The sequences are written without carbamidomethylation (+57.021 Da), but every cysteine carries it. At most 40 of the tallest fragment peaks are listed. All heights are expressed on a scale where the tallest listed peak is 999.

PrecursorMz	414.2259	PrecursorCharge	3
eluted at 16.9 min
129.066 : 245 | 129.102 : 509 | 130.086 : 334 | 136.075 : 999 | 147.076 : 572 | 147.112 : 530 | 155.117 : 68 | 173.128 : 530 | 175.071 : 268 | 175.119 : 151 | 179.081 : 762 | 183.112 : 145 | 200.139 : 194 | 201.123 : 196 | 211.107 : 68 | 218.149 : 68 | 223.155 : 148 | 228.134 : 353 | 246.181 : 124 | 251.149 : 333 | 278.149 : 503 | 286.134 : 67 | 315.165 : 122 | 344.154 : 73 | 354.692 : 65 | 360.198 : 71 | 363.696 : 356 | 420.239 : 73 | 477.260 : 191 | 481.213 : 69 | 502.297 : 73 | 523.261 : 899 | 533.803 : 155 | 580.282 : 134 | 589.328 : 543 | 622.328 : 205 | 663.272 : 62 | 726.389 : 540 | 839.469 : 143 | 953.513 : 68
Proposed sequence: SSINLHSGQAVK
Reliability: near certain
Elemental formula: C52H89N17O18; Matched intensity: 43%; Bonds covered: 8 of 11; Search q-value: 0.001; Protein match: Endoplasmic reticulum mannosyl-oligosaccharide 1,2-alpha-mannosidase (MNS1, P32906); Residues: 184-195; Precursor neutral mass: 1239.656 Da; Peptide ends: one end was not made by the enzyme; Residues the ladder does not order: G8-A10
Interpreted peaks: 147.08 -> a2, 589.33 -> y6, 726.39 -> y7, 147.11 -> y1, 129.10 -> y1-H2O, 363.70 -> y7^2, 130.09 -> y1-NH3, 175.07 -> b2, 477.26 -> y9^2, 533.80 -> y10^2, 839.47 -> y8, 246.18 -> y2, 315.17 -> SIN internal, 420.24 -> y8^2, 344.15 -> SGQA internal, 502.30 -> y5, 953.51 -> y9, 354.69 -> y7-H2O^2

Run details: The sample derives from Saccharomyces cerevisiae. Recorded for this sample: strain: BY4742 derivative; material: purified oligosaccharyltransferase complex; genotype: OST3 complex only (ost6 deletion, OST3 overexpression, OST4-1D4 tag); extract: tryptic peptides, EndoH deglycosylated. Digest: trypsin. Which instrument and fragmentation? Q Exactive and HCD.